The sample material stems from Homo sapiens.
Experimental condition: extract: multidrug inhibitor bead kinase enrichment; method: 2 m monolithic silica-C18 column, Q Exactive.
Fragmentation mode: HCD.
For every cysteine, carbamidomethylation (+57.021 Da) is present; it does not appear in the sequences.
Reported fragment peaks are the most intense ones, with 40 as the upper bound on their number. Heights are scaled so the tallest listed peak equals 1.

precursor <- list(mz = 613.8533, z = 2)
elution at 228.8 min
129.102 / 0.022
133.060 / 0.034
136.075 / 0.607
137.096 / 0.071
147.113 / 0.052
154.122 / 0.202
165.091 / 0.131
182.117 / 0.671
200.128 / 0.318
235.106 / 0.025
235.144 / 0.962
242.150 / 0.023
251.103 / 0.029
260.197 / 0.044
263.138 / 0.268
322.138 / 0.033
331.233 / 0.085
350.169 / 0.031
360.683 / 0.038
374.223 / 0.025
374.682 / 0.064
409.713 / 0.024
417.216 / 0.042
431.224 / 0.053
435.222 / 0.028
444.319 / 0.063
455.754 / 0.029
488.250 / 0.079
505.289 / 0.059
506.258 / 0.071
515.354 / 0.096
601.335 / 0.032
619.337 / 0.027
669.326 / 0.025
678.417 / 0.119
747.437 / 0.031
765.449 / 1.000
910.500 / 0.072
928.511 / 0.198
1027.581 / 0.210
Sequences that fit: {"[Carbamyl]-RVYSYALALK": "fairly high"}
PTMs: carbamylation on the N-terminus; Mass error: +8.3 ppm; Intensity explained: 68%; Bonds covered: 9 of 9; From protein: ADP-sugar pyrophosphatase (NUDT5, Q9UKK9); Residues: 196-205; Organism: Homo sapiens
Fragment ions:
129.102 / 0.022 y1-H2O
133.060 / 0.034 none
136.075 / 0.607 imm. Y
137.096 / 0.071 none
147.113 / 0.052 y1
154.122 / 0.202 none
165.091 / 0.131 none
182.117 / 0.671 none
200.128 / 0.318 none
235.106 / 0.025 int YA
235.144 / 0.962 int VY-CO
242.150 / 0.023 none
251.103 / 0.029 int YS
260.197 / 0.044 y2
263.138 / 0.268 int VY
322.138 / 0.033 int SYA
331.233 / 0.085 y3
350.169 / 0.031 int VYS
360.683 / 0.038 none
374.223 / 0.025 y7-H2O(2+)
374.682 / 0.064 none
409.713 / 0.024 none
417.216 / 0.042 none
431.224 / 0.053 none
435.222 / 0.028 int SYAL
444.319 / 0.063 y4
455.754 / 0.029 y8-H2O(2+)
488.250 / 0.079 none
505.289 / 0.059 y9-H2O(2+)
506.258 / 0.071 none
515.354 / 0.096 y5
601.335 / 0.032 none
619.337 / 0.027 none
669.326 / 0.025 none
678.417 / 0.119 y6
747.437 / 0.031 y7-H2O
765.449 / 1.000 y7
910.500 / 0.072 y8-H2O
928.511 / 0.198 y8
1027.581 / 0.210 y9